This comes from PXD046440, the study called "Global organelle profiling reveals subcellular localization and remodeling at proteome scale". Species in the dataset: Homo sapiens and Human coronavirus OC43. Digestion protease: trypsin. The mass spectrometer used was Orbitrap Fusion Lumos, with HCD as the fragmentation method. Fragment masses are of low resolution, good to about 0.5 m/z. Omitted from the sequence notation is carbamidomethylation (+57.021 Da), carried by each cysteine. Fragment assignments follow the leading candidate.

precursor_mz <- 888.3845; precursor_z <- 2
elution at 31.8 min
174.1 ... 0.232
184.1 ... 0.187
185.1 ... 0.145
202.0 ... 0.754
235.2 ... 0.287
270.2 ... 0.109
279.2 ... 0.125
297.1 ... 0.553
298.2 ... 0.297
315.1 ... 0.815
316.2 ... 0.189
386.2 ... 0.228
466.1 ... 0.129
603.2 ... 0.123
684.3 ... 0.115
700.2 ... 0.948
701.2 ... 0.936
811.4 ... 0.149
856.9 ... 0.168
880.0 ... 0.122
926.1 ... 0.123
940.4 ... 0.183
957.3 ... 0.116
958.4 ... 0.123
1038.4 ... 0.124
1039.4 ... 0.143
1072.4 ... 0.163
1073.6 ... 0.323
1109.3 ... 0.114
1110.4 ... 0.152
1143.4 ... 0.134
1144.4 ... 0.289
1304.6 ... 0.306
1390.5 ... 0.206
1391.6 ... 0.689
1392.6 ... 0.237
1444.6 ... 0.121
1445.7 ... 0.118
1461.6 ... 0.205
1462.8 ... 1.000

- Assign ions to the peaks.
  y4+ 466.1
y5+ 603.2
y6+ 700.2
y8+ 957.3
y9+ 1072.4
y10+ 1143.4
y12+ 1390.5
y13+ 1461.6
b2+ 202.0
b3+ 315.1
b4+ 386.2
y2-NH3+ 279.2
y7-NH3+ 811.4
y8-NH3+ 940.4
y13-NH3+ 1444.6
b2-H2O+ 184.1
b3-H2O+ 297.1
a2+ 174.1
y13-NH3+ iso1 1445.7

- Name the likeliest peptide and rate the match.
  #1 NSIASCADEQPHIGNY (99%)

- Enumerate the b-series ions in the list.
  b2, b3 and b4.